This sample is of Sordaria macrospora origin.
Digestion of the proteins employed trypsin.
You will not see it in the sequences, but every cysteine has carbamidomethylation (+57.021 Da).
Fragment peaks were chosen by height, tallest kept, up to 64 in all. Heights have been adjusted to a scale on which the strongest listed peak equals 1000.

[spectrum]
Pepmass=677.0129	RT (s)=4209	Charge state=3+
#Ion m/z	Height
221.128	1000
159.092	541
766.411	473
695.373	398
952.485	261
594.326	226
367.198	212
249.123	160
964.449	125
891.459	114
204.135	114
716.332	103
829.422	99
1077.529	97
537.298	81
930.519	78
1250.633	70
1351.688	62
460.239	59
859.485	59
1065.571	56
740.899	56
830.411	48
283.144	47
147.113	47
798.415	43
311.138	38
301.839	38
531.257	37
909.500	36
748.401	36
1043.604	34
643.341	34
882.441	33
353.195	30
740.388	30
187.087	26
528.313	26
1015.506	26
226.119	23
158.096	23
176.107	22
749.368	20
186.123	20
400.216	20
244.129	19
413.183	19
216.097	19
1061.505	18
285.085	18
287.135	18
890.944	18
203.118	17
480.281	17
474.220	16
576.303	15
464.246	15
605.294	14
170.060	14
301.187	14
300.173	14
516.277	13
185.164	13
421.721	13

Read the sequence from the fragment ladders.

The precursor at m/z 677.0129, charge 3+, has a neutral mass of 2028.017 Da.

In the y series, reading runs from the C-terminus and begins at water plus a proton (19.018):
y1 147.113: +128.095 = K
y2 204.135: +57.022 = G
y3 367.198: +163.063 = Y
y4 480.281: +113.083 = L/I
y5 537.298: +57.017 = G
y6 594.326: +57.028 = G
y7 695.373: +101.047 = T
y8 766.411: +71.038 = A
y9 952.485: +186.074 = W
y10 1065.571: +113.086 = L/I
y12 1250.633: +185.062 = a gap that fits A + N, or G + Q (order open)
y13 1351.688: +101.055 = T
From: last y ion; to: whole peptide (MH+); difference: 677.34 = a gap, not read here

b ions in order from the N-terminus, measured from a proton (1.007):
b2 249.123: +248.116 = a gap that fits F + T (order open)
b? 964.449: +715.326 = a gap, not read here
b? 1077.529: +113.080 = L/I

Between the cleavages of b 249.123 and y 1351.688, by the precursor mass: 429.22 = a gap, not read here

Partial sequence: [248.116 Da][429.22 Da]T[185.062 Da]LWATGGLYGK. Any L could be I.

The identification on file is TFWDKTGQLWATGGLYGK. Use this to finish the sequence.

248.116 = TF (calculated 248.116)
429.22 = WDK (calculated 429.201)
185.062 = GQ (calculated 185.080)
Peptide mass: 2028.011 Da (calculated).

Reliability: 99%
Explained peaks: 147.113 = y1, 204.135 = y2, 367.198 = y3, 480.281 = y4, 537.298 = y5, 594.326 = y6, 695.373 = y7, 766.411 = y8, 952.485 = y9, 1065.571 = y10, 1250.633 = y12, 1351.688 = y13, 740.388 = y14²⁺, 890.944 = y16²⁺, 249.123 = b2, 964.449 = b8, 1077.529 = b9, 186.123 = y2-H2O, 748.401 = y8-H2O, 749.368 = y8-NH3, 882.441 = y16-NH3²⁺, 474.220 = b8-NH3²⁺, 221.128 = a2, 216.097 = internal TGG, 244.129 = internal DK, 287.135 = internal TGQ, 400.216 = internal TGQL, 531.257 = internal WDKT, 159.092 = Imm-W